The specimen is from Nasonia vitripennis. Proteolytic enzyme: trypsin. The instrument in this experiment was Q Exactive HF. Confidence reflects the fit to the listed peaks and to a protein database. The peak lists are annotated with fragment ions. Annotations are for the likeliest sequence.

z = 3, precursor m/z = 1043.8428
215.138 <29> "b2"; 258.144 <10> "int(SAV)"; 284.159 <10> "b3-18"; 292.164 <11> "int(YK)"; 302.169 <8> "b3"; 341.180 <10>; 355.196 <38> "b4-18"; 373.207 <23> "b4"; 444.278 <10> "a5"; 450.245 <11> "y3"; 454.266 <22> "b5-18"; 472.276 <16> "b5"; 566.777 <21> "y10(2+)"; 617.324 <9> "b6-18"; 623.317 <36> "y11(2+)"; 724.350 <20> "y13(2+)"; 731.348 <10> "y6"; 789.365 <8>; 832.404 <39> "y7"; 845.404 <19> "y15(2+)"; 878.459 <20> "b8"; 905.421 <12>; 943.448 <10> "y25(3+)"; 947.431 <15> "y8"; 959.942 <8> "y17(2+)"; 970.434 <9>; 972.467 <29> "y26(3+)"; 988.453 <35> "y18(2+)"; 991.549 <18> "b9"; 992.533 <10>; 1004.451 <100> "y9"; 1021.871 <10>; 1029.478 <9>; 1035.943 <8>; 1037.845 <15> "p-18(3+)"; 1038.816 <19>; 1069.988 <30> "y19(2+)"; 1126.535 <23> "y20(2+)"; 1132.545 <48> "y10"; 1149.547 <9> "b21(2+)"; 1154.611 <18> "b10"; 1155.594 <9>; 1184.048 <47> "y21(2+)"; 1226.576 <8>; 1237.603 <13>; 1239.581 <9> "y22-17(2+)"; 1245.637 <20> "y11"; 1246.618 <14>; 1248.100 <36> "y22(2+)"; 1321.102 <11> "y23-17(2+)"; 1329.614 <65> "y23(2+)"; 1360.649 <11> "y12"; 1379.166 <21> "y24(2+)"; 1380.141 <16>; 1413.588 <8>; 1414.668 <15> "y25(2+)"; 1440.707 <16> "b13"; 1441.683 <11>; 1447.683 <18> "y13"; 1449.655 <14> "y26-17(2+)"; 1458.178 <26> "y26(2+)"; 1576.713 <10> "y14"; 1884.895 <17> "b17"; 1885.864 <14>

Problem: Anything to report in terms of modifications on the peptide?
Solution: No reportable modification.

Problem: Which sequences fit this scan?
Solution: TISAVYKDLYGNDLESDIKGDTSGHFQR - 0.99